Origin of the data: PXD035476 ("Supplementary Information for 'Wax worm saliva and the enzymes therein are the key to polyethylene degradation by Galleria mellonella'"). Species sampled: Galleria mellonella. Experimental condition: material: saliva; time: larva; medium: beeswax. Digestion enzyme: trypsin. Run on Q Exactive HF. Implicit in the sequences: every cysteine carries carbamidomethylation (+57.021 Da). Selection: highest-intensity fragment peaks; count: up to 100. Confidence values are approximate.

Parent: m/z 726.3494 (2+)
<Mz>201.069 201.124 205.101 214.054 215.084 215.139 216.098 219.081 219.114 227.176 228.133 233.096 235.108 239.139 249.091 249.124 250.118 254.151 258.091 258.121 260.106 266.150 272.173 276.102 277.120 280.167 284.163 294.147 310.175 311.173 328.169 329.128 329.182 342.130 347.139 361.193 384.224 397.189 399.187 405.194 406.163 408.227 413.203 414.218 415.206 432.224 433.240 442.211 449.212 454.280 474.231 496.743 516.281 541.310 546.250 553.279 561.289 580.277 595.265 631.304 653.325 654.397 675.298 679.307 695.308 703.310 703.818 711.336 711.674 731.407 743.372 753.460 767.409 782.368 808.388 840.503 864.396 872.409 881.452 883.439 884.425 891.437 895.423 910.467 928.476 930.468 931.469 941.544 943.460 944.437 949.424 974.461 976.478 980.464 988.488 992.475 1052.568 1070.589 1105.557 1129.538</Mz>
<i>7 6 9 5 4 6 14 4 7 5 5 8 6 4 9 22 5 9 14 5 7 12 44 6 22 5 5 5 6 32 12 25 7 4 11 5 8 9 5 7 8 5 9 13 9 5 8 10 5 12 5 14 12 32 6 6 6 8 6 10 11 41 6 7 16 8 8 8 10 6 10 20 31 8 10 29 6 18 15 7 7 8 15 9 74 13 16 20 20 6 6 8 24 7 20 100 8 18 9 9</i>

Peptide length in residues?
A total of 14 residues.

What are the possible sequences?
AGMSLPSIDM(+15.99)NTAK [0.99]

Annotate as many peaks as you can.
201.124 [y2-NH3]; 258.091 [int. GMS-H2O]; 260.106 [b3]; 276.102 [int. GMS]; 329.128 [b4-H2O]; 347.139 [b4]; 413.203 [int. PSID]; 433.240 [y4]; 442.211 [b5-H2O]; 496.743 [y9 2+]; 516.281 [y5-CH4SO]; 553.279 [y10 2+]; 580.277 [y5]; 631.304 [y6-CH4SO]; 653.325 [y12-H2O 2+]; 695.308 [y6]; 808.388 [y7]; 872.409 [b9]; 895.423 [y8]; 928.476 [y9-CH4SO]; 974.461 [y9-H2O]; 992.475 [y9]; 1105.557 [y10]

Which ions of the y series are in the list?
y4, y5, y6, y7, y8, y9 and y10.

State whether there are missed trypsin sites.
No missed cleavages.

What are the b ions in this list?
b3, b4 and b9.